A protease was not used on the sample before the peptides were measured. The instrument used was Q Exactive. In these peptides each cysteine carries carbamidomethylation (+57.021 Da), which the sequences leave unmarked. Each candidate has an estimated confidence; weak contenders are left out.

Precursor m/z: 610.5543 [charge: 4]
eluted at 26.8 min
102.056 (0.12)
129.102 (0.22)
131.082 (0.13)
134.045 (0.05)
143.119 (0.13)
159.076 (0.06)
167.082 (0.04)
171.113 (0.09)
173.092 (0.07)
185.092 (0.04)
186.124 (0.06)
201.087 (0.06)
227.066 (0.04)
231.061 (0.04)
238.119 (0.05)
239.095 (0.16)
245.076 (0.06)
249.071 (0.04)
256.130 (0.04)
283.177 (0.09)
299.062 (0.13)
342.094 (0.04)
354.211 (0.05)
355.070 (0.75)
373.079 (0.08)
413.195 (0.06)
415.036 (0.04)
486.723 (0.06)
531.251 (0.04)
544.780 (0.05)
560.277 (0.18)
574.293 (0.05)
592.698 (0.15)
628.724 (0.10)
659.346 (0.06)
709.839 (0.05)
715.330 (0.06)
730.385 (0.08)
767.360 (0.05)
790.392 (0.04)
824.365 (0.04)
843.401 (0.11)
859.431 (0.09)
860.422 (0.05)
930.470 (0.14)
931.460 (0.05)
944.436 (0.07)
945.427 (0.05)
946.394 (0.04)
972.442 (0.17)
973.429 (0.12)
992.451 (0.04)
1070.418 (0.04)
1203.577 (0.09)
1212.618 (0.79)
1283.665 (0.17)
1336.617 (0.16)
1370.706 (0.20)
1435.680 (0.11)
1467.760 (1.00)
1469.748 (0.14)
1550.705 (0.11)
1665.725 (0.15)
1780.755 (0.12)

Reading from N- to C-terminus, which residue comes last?
R, that is, arginine.

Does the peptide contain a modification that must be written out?
Negative.

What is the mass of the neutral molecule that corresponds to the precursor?
It comes to 2438.188 Da, via (m/z − 1.00728) × 4.

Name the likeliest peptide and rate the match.
1) SAERSPSQEPSAPGKAEAVGEQAR 0.99

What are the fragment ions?
m/z 102.056: immonium E
m/z 131.082: a2
m/z 143.119: int AV-CO
m/z 159.076: b2
m/z 167.082: int SP-H2O
m/z 171.113: int AV
m/z 173.092: int AE-CO
m/z 185.092: int SP
m/z 186.124: int GK
m/z 201.087: int AE
m/z 238.119: int PSA-H2O
m/z 256.130: int PSA
m/z 283.177: int PGK
m/z 354.211: int APGK
m/z 413.195: b8-H2O 2+
m/z 486.723: b9 2+
m/z 531.251: b5
m/z 560.277: y5
m/z 659.346: y6
m/z 715.330: b7
m/z 730.385: y7
m/z 790.392: y16-NH3 2+
m/z 843.401: b8
m/z 859.431: y8
m/z 930.470: y9
m/z 931.460: b19-H2O 2+
m/z 972.442: b9
m/z 1212.618: y12
m/z 1283.665: y13
m/z 1370.706: y14
m/z 1467.760: y15

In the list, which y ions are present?
y5, y6, y7, y8, y9, y12, y13, y14 and y15.

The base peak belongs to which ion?
For m/z 1467.760, the assignment is y15: the last 15 residues (PSAPGKAEAVGEQAR), charge 1+.